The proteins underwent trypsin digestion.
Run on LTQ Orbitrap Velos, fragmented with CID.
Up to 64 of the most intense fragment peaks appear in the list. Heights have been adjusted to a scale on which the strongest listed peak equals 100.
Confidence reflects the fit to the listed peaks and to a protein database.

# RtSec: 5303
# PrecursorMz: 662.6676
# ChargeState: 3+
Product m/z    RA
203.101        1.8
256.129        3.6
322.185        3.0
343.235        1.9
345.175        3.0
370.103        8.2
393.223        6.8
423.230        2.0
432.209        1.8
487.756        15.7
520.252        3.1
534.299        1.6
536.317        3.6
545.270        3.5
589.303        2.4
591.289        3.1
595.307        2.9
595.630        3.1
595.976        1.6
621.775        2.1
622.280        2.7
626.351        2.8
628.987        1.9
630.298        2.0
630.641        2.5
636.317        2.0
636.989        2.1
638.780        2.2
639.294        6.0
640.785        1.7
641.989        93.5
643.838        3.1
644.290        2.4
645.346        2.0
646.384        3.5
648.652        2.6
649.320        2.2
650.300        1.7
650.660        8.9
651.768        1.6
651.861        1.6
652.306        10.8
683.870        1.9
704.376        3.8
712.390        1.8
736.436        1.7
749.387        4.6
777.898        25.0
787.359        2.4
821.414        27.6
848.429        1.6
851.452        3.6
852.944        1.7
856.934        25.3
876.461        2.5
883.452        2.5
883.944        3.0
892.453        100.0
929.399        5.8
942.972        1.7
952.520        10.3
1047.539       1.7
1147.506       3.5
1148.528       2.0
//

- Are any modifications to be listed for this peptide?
  No.

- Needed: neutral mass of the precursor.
  From (m/z − 1.00728) × 3 we get 1984.981 Da.

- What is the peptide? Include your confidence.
  TTAASGMDALAHNVEGLISK - very strong, 99%

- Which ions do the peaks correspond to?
  646.384 is y6, 534.299 is y10²⁺, 626.351 is y12²⁺, 683.870 is y13²⁺, 749.387 is y14²⁺, 777.898 is y15²⁺, 821.414 is y16²⁺, 856.934 is y17²⁺, 892.453 is y18²⁺, 595.307 is y18³⁺, 942.972 is y19²⁺, 628.987 is y19³⁺, 203.101 is b2, 345.175 is b4, 432.209 is b5, 848.429 is y17-NH3²⁺, 883.452 is y18-H2O²⁺, 883.944 is y18-NH3²⁺, 256.129 is b3-H2O, 322.185 is int LAH, 393.223 is int ALAH